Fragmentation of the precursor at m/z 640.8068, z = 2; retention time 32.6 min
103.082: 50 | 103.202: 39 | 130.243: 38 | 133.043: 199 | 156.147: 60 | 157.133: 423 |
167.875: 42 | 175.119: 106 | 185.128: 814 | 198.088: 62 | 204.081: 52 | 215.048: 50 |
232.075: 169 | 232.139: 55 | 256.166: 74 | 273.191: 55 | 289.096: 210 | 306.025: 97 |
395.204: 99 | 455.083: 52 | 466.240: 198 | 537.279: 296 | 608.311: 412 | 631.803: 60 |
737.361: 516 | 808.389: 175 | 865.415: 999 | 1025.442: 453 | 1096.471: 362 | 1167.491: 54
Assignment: LAAC[Carbamidomethyl]GAEAAAYGR
Certainty: 0.99
Next best: n/a
Mods: carbamidomethylation on C4
Precursor mass error: +0.9 ppm
Explained intensity: 90%
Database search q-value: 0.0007
Organism: Homo sapiens
Measured neutral mass: 1279.599 Da
Assigned peaks:
- 133.043: Imm-C(cam)
- 157.133: a2
- 175.119: y1
- 185.128: b2
- 204.081: AC[Carbamidomethyl]-CO internal
- 232.075: AC[Carbamidomethyl] internal
- 232.139: y2
- 256.166: b3
- 289.096: AC[Carbamidomethyl]G internal
- 395.204: y3
- 466.240: y4
- 537.279: y5
- 608.311: y6
- 631.803: precursor-H2O++
- 737.361: y7
- 808.389: y8
- 865.415: y9
- 1025.442: y10
- 1096.471: y11

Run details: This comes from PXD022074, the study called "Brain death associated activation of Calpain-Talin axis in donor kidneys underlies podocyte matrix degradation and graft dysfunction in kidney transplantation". The sample is from Homo sapiens. Biopsies homogenised in RIPA with inhibitors; pools of five per outcome separated by SDS-PAGE, lanes cut into horizontal slices, in-gel reduction, alkylation and trypsin digestion; nano-UHPLC-MS/MS on Q Exactive HF, label-free. Experimental condition: run type: fraction series; material: kidney cortex biopsy, pooled; fraction: gel slice 24. Enzyme: trypsin. Note that the instrument was Q Exactive HF.